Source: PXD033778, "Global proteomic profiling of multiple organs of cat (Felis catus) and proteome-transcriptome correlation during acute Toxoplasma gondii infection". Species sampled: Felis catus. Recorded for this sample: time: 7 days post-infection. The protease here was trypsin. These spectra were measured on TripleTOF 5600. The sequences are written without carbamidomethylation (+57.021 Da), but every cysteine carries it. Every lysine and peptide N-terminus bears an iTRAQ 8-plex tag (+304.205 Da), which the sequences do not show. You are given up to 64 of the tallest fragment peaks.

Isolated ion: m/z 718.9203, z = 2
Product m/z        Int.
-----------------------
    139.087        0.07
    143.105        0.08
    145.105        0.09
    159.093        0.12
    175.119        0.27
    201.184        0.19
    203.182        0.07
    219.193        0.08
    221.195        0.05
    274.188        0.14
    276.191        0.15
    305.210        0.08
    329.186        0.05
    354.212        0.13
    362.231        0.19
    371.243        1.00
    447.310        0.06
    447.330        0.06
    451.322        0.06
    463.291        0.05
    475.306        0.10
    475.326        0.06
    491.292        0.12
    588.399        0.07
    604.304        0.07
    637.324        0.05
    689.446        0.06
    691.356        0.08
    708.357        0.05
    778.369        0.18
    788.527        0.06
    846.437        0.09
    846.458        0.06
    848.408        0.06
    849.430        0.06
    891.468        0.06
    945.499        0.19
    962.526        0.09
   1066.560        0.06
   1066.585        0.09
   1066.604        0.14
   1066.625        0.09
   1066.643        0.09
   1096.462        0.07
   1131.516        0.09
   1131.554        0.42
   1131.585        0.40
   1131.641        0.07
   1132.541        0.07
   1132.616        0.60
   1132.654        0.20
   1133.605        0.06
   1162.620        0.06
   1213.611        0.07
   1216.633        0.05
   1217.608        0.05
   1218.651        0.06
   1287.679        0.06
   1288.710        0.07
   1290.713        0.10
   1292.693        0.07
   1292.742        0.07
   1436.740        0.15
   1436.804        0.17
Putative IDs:
#1 GILTVYDPVR (prob. 99%)
Modifications: only the fixed ones
Formula: C59[13C]7H109N16[15N]O18
Monoisotopic mass: 1435.8342 Da
Error: -5.6 ppm
Intensity explained: 33%
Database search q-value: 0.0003
Source protein: Lysosome-associated membrane glycoprotein 2 (LAMP2, A0ABI7VVB5)
Protein positions: 191-200
Residues the ladder does not order: Y6-D7
Fragment matches: {"y3": 371.243, "y1": 175.119, "b1": 362.231, "y8-NH3": 945.499, "y2": 274.188, "b7": 1066.604, "y3-NH3": 354.212, "y8": 962.526, "intact tag": 305.210, "b3": 588.399, "a2": 447.330, "b2": 475.326, "b4": 689.446, "y7": 849.430, "b5": 788.527}